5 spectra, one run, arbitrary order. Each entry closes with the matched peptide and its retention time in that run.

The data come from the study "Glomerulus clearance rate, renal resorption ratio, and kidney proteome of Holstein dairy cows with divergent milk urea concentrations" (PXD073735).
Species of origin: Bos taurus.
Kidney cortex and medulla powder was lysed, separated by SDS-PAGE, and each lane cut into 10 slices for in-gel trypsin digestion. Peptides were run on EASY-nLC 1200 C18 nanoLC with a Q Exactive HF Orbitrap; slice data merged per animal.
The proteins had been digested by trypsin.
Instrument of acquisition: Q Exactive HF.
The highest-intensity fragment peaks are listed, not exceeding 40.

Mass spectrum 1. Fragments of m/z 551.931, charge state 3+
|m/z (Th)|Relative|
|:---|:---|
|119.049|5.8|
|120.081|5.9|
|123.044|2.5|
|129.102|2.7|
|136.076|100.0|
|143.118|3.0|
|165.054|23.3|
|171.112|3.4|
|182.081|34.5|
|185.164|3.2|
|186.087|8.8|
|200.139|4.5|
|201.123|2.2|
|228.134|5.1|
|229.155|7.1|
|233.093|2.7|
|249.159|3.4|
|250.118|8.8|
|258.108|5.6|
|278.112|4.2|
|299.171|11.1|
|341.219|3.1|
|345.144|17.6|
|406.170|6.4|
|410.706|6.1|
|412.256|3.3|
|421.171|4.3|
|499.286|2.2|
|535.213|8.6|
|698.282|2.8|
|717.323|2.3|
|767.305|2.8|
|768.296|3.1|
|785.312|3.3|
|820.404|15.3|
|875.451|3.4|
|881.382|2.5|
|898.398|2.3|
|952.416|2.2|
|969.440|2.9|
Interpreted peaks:
m/z 136.076: imm. Y
m/z 182.081: y1
m/z 345.144: y2
m/z 299.171: internal LAN
m/z 250.118: a2
m/z 186.087: internal AN
m/z 535.213: b4
m/z 406.170: b3
m/z 258.108: internal QE
m/z 228.134: internal NI
m/z 200.139: internal NI-28
m/z 421.171: internal YQE
m/z 278.112: b2
m/z 412.256: internal LANI
m/z 785.312: b6
m/z 341.219: internal NII
m/z 768.296: b6-17
m/z 969.440: b8
m/z 767.305: b6-18
m/z 698.282: b5
m/z 881.382: b7-17
m/z 898.398: b7
m/z 952.416: b8-17
m/z 201.123: internal SL
Best candidate: NYQEYSLANIIYY - 99%
tR = 83.3 min

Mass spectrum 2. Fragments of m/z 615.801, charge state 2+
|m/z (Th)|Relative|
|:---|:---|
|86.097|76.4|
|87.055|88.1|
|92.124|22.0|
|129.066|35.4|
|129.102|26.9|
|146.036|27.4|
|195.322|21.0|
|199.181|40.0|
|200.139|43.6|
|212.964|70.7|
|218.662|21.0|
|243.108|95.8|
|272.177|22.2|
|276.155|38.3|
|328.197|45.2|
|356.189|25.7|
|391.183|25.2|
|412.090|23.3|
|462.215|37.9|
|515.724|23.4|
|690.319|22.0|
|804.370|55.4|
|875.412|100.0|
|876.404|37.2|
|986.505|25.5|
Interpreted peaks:
m/z 875.412: y8
m/z 243.108: b3
m/z 87.055: imm. N
m/z 86.097: imm. L/I
m/z 804.370: y7
m/z 328.197: a4
m/z 276.155: y2
m/z 462.215: y4
m/z 129.066: b2
m/z 129.102: y1-18
m/z 356.189: b4
m/z 391.183: y3
m/z 690.319: y6
Best candidate: GANIANEVADEK - 99%
tR = 34.8 min

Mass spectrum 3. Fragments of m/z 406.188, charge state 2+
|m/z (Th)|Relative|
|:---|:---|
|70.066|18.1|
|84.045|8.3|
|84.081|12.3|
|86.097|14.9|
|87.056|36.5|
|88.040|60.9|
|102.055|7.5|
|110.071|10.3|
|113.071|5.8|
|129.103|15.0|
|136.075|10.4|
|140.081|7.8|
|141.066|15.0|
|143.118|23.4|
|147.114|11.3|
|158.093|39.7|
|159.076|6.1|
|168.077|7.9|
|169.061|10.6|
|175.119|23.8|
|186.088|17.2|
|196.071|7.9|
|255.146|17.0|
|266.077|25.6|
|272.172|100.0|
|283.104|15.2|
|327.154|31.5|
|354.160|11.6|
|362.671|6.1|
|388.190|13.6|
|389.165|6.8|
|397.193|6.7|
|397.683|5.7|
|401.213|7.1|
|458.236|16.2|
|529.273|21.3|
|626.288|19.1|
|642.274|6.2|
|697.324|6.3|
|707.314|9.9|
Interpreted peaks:
m/z 272.172: y2
m/z 158.093: a2
m/z 87.056: a1
m/z 266.077: b3-17
m/z 175.119: y1
m/z 529.273: y5
m/z 626.288: y6
m/z 70.066: imm. P
m/z 186.088: b2
m/z 255.146: y2-17
m/z 458.236: y4
m/z 283.104: b3
m/z 169.061: b2-17
m/z 84.045: imm. E-18
m/z 168.077: b2-18
m/z 102.055: imm. E
m/z 401.213: y3
m/z 697.324: y7
Best candidate: NAN[-17.0265]AGEPR - 90%
tR = 8.4 min

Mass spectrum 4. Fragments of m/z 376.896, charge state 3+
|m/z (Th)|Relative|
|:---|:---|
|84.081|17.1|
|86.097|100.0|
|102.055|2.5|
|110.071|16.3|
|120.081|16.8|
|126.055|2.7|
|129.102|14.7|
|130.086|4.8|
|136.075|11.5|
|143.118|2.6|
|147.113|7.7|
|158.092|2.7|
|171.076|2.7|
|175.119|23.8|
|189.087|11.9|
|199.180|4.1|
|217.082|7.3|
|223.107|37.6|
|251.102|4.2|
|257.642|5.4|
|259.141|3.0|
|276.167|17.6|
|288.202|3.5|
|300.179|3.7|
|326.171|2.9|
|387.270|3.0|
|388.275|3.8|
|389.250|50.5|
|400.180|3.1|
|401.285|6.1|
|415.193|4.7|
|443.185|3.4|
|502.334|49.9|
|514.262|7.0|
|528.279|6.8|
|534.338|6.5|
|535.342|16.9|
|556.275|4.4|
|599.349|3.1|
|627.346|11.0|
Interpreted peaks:
m/z 86.097: imm. L/I
m/z 389.250: y3
m/z 502.334: y4
m/z 175.119: y1
m/z 276.167: y2
m/z 84.081: imm. K-17
m/z 627.346: b7
m/z 514.262: b6
m/z 599.349: a7
m/z 259.141: y2-17
m/z 158.092: y1-17
Best candidate: VKGN[+0.9840]GGLILTR - 90%
tR = 42.7 min

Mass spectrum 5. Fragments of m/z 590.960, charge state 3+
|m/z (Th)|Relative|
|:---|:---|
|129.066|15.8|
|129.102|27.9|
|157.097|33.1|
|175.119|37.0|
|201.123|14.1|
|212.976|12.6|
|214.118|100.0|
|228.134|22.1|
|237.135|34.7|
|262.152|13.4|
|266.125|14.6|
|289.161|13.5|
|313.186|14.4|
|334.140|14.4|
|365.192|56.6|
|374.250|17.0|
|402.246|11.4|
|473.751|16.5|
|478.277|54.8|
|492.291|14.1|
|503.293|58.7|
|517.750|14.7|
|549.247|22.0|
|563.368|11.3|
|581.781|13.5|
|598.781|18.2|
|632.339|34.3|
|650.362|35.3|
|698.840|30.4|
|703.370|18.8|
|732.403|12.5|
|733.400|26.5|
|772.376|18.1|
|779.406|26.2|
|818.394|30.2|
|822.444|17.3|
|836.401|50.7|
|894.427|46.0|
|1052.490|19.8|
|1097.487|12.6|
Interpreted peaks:
m/z 503.293: y4
m/z 836.401: y15^2
m/z 175.119: y1
m/z 632.339: y5
m/z 157.097: b2
m/z 698.840: y12^2
m/z 818.394: y7
m/z 129.102: a2
m/z 228.134: b3
m/z 549.247: y9^2
m/z 703.370: y6
m/z 598.781: y10^2
m/z 772.376: y13^2
m/z 374.250: y3
m/z 473.751: y8^2
m/z 129.066: internal GA
m/z 201.123: internal TV
m/z 1097.487: y9
Best candidate: VGAFTVVC[+47.9847]KDAEEAKR - 90%
tR = 43.9 min